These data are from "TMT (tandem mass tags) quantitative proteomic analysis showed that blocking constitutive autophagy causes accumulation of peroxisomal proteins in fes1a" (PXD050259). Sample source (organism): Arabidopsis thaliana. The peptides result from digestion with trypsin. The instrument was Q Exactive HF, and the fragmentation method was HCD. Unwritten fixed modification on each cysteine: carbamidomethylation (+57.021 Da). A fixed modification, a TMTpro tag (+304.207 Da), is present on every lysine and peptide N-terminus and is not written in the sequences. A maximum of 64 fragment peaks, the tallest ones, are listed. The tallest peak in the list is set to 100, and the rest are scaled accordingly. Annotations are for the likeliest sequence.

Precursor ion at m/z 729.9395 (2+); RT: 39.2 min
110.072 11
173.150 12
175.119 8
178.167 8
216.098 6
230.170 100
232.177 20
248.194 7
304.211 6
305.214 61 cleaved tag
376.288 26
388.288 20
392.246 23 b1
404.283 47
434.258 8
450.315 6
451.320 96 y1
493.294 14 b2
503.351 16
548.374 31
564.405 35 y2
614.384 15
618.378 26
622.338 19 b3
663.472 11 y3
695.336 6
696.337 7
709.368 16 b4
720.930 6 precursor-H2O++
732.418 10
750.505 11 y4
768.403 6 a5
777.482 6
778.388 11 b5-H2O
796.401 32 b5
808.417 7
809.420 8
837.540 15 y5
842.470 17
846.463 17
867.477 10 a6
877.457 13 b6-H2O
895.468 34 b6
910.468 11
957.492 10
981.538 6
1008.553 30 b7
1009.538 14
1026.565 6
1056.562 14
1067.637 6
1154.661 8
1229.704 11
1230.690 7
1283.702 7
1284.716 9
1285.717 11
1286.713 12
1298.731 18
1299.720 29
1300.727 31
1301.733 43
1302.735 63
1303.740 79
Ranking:
- STESSVLK, near certain, 99%
Modified residues: only the fixed ones | Elemental formula: C51[13C]14H113N11[15N]4O21 | Calculated mass: 1457.8587 Da | Precursor mass error: +4.0 ppm | Bond coverage: 7 of 7 | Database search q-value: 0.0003 | Measured neutral mass: 1457.864 Da | Residues the ladder does not order: none